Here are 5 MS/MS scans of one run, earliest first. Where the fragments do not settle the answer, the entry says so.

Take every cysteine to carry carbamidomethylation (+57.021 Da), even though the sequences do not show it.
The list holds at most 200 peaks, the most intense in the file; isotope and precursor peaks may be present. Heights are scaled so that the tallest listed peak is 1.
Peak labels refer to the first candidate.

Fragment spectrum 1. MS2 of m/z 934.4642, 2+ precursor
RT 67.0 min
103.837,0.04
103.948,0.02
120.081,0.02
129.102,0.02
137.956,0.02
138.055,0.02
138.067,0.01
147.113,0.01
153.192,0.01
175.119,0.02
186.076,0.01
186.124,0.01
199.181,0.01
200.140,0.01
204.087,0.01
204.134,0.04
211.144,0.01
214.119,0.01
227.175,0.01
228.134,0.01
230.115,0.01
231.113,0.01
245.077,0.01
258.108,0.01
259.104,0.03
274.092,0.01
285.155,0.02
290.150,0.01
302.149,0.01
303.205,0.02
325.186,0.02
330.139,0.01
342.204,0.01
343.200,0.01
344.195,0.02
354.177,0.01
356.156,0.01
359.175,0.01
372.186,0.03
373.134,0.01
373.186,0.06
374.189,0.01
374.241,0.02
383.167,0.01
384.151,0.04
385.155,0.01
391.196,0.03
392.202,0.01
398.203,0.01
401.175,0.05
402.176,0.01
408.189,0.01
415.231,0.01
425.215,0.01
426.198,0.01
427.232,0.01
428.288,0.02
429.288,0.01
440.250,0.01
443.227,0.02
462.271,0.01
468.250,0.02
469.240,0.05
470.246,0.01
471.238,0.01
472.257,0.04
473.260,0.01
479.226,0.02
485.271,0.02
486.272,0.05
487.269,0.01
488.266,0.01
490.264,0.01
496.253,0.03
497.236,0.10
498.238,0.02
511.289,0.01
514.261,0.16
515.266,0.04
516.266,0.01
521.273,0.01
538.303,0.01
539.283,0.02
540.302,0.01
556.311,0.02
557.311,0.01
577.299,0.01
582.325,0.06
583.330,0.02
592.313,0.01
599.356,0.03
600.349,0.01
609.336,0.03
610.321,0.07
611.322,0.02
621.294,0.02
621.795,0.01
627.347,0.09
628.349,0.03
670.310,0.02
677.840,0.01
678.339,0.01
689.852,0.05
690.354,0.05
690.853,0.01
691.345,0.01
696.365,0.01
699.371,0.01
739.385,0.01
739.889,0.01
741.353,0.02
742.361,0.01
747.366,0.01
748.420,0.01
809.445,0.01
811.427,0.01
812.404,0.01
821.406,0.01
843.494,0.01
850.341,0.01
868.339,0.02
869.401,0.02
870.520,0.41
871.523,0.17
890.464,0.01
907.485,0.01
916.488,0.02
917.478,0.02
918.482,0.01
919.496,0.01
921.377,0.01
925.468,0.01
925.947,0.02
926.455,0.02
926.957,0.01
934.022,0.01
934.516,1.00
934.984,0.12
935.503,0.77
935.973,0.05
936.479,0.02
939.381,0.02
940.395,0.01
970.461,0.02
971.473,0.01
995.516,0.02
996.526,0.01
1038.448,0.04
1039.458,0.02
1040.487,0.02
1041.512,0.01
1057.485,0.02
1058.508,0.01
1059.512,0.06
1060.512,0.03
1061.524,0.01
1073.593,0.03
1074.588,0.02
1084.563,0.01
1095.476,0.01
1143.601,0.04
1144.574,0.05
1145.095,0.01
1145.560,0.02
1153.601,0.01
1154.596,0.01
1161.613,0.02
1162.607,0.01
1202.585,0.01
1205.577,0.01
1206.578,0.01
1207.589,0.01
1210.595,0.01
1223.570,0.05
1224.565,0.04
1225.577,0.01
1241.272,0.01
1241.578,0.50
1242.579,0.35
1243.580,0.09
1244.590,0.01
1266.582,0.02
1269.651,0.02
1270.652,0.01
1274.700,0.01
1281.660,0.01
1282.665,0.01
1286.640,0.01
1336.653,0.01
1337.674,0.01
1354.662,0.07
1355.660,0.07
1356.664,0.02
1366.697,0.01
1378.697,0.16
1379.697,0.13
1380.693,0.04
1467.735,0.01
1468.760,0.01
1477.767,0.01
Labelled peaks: none
Proposed peptides: not identified
Observed mass: 1866.914 Da

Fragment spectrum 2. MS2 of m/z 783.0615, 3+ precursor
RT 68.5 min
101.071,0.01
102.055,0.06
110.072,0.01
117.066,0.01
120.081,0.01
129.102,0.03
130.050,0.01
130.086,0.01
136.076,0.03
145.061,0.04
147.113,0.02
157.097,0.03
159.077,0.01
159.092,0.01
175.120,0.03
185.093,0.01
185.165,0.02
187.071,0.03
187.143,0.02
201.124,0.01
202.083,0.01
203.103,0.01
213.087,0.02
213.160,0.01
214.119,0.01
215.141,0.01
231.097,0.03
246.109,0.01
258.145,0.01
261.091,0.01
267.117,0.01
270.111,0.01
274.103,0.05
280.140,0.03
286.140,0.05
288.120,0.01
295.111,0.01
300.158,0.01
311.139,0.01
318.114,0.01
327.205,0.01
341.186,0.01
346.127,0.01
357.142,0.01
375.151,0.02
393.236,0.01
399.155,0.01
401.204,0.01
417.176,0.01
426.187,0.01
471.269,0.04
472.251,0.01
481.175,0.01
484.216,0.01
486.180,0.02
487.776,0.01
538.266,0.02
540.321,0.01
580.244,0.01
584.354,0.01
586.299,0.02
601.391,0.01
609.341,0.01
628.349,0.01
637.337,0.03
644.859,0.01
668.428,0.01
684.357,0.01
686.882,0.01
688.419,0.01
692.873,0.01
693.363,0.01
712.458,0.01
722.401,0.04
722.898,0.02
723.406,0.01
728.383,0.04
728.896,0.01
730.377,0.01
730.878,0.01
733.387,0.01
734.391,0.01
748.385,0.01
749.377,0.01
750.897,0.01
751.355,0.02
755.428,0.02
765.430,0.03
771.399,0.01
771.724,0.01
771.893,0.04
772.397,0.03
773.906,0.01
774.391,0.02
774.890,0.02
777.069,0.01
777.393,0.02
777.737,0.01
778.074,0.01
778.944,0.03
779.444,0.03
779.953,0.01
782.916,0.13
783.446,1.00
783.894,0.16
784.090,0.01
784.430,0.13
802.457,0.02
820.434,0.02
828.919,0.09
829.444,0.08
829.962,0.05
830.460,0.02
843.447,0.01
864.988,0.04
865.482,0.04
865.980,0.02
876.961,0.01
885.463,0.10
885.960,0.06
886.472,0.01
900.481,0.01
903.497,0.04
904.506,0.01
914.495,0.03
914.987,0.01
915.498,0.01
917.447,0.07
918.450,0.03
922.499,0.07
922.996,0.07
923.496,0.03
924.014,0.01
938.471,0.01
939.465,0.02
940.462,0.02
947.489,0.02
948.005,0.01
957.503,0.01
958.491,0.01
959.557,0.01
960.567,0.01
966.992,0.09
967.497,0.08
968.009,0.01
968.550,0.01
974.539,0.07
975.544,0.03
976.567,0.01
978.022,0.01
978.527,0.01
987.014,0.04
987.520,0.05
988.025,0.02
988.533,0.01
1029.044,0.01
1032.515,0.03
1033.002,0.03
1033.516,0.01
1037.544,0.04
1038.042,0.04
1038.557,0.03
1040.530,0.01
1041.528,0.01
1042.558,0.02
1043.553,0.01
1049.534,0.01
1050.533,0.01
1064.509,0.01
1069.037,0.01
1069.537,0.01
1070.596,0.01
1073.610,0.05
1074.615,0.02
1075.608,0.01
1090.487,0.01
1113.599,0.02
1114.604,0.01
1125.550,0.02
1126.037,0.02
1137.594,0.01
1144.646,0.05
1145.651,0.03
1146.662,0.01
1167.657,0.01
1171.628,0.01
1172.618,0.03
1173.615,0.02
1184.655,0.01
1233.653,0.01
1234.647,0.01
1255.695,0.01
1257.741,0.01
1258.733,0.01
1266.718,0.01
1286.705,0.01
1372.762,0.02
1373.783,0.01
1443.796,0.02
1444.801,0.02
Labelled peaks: none
Proposed peptides: unassigned
Observed mass: 2346.163 Da
Seems to contain ions of: VGEMYLNSAEAAAQSDKLPQAR (3+, m/z 783.72): b2 157.097, y1 175.120, b3 286.140, y4 471.269, b5 580.244, y5 584.354, y9 1042.558, y10 1113.599

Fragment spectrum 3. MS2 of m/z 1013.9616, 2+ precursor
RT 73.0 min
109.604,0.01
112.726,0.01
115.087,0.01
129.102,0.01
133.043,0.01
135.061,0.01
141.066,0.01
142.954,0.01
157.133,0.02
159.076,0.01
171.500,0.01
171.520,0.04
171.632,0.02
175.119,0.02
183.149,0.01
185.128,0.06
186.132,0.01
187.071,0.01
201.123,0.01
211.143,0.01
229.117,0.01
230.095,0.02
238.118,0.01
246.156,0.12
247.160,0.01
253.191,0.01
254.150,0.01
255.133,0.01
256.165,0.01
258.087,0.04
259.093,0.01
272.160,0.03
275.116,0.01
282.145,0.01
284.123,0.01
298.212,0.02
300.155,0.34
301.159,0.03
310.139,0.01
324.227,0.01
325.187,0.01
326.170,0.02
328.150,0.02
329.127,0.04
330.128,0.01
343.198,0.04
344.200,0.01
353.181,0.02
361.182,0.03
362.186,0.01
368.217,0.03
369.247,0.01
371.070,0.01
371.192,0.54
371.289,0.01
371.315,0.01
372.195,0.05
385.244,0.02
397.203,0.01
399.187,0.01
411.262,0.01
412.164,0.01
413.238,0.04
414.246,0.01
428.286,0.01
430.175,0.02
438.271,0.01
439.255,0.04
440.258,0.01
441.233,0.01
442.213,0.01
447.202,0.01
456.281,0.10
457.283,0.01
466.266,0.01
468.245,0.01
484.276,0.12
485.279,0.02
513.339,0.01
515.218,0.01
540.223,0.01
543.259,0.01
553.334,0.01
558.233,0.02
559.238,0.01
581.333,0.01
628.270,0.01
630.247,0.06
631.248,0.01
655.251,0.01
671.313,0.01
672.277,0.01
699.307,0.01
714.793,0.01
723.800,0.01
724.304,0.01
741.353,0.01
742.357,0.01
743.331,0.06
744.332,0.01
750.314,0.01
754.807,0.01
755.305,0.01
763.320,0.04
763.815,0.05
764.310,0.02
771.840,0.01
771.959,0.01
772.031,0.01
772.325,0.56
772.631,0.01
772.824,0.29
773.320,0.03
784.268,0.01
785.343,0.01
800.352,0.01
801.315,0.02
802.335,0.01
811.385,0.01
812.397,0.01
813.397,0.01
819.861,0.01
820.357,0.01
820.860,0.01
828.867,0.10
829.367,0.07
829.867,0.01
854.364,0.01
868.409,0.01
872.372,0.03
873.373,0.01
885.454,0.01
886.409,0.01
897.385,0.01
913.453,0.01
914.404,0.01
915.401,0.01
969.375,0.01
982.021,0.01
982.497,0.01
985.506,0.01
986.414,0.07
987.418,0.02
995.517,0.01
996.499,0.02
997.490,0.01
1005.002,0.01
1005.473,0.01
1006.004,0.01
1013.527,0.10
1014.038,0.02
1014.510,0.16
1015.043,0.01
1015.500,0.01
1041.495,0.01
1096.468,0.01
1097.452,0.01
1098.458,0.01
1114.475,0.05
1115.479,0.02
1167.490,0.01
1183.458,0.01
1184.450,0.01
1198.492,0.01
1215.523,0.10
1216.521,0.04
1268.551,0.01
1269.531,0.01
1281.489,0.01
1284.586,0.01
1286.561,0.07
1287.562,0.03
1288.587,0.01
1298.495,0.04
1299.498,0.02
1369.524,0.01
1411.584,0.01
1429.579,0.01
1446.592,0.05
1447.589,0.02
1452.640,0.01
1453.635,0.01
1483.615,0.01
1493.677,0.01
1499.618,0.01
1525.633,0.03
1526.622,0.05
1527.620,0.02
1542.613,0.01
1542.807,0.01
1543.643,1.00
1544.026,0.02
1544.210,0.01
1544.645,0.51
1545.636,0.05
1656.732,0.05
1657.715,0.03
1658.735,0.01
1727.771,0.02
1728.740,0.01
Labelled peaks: none
Proposed peptides: no reliable match
Observed mass: 2025.909 Da

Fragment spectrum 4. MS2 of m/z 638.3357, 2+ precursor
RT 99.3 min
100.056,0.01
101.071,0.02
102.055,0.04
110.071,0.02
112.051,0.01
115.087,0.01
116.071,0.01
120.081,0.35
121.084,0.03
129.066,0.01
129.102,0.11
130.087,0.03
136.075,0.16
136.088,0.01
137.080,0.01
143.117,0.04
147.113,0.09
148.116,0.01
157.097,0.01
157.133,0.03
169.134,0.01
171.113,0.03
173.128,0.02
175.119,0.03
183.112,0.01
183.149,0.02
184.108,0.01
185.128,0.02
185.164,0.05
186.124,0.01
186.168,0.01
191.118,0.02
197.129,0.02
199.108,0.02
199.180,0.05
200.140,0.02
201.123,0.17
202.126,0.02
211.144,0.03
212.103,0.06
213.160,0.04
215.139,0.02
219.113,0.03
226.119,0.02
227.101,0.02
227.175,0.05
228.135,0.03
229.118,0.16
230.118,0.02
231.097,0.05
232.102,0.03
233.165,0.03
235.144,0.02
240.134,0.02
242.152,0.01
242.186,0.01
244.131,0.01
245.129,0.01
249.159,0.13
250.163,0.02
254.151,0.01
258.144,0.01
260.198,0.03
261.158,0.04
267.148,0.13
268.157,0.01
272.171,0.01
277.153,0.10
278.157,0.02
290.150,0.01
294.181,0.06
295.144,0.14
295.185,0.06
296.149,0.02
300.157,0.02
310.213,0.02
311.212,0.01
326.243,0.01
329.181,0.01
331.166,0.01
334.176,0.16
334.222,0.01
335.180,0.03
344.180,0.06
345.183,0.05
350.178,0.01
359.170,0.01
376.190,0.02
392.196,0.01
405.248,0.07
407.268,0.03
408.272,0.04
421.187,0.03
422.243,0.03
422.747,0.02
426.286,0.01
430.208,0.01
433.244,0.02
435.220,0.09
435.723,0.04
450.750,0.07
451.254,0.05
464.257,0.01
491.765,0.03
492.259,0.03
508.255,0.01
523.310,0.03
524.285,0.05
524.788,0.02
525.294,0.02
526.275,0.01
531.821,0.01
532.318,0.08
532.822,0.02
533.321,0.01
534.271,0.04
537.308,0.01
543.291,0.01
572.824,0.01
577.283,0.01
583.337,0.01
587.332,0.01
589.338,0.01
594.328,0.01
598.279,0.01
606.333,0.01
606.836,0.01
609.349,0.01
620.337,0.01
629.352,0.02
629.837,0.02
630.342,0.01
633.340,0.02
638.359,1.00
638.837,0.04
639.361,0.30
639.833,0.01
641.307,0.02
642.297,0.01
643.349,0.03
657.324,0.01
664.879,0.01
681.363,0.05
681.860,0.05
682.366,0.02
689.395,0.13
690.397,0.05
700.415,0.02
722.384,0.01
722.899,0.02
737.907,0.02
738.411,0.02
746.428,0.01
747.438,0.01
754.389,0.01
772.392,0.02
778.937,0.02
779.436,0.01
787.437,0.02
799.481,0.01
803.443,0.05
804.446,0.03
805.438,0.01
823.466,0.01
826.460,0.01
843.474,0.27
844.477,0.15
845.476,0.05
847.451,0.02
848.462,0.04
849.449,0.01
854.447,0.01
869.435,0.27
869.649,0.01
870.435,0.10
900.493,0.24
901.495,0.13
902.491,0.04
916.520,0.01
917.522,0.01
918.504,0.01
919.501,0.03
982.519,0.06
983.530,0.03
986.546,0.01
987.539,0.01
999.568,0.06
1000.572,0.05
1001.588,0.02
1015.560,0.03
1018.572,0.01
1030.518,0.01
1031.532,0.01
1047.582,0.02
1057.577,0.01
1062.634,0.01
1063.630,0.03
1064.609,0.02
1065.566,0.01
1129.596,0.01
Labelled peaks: [(147.113, "y1"), (260.198, "y2"), (407.268, "y3"), (689.395, "y6"), (803.443, "y7"), (900.493, "y8"), (450.750, "y8^2"), (524.285, "y9^2"), (229.118, "b2"), (376.190, "b3"), (129.102, "y1-H2O"), (130.087, "y1-NH3"), (242.186, "y2-H2O"), (201.123, "a2"), (629.837, "precursor-NH3^2"), (359.170, "int(FPN)"), (430.208, "int(PQGF)"), (543.291, "int(PQGFL)"), (641.307, "int(PNPQGF)"), (101.071, "immonium Q"), (120.081, "immonium F"), (121.084, "immonium F+i"), (148.116, "y1+i"), (202.126, "a2+i"), (451.254, "y8^2+i"), (524.788, "y9^2+i"), (525.294, "y9^2+2i"), (630.342, "precursor-NH3^2+i"), (690.397, "y6+i"), (804.446, "y7+i"), (901.495, "y8+i"), (902.491, "y8+2i")]
Proposed peptides: {"DLFPNPQGFLK": "85%"}
Observed mass: 1274.657 Da
Probably mixed in: YLGVPLVLCNK (2+, m/z 638.36): y2 261.158, b2 277.153, b3 334.176, y3 421.187, b4 433.244, y4 534.271, y5 633.340, y6 746.428, y7 843.474, y9 999.568, b9 1015.560

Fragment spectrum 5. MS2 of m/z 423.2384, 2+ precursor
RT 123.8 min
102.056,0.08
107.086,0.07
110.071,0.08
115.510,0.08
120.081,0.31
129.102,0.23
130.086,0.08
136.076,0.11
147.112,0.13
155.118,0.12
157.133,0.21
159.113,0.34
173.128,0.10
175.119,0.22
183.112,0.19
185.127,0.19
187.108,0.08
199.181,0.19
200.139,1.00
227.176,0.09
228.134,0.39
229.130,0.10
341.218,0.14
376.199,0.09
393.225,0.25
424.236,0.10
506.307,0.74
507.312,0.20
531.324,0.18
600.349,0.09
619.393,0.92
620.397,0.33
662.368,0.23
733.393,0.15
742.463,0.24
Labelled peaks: none
Proposed peptides: not identified
Observed mass: 844.462 Da

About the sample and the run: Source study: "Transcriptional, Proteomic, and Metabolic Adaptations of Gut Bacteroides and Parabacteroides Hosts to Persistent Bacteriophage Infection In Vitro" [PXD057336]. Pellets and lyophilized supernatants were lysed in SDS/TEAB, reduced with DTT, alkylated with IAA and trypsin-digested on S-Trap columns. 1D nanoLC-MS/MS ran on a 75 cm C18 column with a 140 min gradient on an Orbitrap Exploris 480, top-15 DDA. enzyme=trypsin. The measurements used Orbitrap Exploris 480 as the mass spectrometer and HCD for fragmentation.